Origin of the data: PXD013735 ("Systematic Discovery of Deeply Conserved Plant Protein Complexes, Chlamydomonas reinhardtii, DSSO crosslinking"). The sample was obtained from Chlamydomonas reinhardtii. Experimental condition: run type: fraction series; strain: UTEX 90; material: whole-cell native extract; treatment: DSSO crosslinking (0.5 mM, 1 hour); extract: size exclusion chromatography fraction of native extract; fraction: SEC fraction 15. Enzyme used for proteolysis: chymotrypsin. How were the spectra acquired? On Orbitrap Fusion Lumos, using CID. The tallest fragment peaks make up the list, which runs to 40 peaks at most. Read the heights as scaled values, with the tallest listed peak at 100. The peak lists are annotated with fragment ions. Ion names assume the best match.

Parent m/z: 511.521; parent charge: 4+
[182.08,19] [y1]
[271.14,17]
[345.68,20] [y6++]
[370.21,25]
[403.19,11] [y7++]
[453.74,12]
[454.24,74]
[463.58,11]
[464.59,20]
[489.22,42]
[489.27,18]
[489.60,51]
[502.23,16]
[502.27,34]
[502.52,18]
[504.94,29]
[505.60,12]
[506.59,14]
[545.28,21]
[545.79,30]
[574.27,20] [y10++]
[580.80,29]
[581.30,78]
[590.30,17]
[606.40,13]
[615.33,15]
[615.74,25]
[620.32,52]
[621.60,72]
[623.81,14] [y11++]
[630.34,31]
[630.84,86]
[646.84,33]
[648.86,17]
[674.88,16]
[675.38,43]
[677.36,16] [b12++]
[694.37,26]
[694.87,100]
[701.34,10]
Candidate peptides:
#1 NARVKDIVLNDDGSVKHY: fairly high, 85%
Modifications: none | Formula: C88H143N27O29 | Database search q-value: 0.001 | Protein match: Phytoene dehydrogenase (PDS, Q6J213) | Neutral mass: 2042.055 Da